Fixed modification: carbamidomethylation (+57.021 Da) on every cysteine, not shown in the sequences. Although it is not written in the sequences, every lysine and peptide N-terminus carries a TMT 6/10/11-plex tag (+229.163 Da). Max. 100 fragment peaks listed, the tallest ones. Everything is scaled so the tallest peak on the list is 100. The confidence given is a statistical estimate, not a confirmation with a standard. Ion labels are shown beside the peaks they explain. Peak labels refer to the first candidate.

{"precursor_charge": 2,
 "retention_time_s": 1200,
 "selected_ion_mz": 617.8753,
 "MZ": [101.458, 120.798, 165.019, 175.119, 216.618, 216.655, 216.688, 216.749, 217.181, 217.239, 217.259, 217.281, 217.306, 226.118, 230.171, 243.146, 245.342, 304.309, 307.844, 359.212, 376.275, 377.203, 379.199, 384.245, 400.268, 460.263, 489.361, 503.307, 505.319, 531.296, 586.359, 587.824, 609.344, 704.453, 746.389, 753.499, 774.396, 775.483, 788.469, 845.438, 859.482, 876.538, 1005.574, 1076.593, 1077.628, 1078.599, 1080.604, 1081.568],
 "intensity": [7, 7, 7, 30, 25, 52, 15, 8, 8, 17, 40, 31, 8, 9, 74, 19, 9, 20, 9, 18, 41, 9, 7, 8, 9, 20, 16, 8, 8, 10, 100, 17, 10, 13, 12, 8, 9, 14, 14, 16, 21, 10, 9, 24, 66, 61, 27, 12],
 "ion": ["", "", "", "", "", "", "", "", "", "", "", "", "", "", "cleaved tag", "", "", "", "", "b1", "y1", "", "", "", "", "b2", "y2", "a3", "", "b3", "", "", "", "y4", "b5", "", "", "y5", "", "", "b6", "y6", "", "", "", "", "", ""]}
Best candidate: ETASQLK (prob. 99%)
PTMs: only the fixed ones
Chemical formula: C48[13C]8H97N11[15N]2O17
Theoretical neutral mass: 1233.7334 Da
Precursor error: +2.1 ppm
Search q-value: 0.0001
Source protein: Lysosome membrane protein 2 (Scarb2, P27615)
Protein's organism: Rattus norvegicus
Measured neutral mass: 1233.736 Da

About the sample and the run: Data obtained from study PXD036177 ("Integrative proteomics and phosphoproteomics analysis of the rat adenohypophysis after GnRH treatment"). Taxonomy: Rattus norvegicus. Sample conditions: material: adenohypophysis; multiplexed conditions: negative control and GnRH (gonadorelin) treated. Peptides were generated by digestion with trypsin. Note that the data were acquired on Q Exactive HF with HCD fragmentation.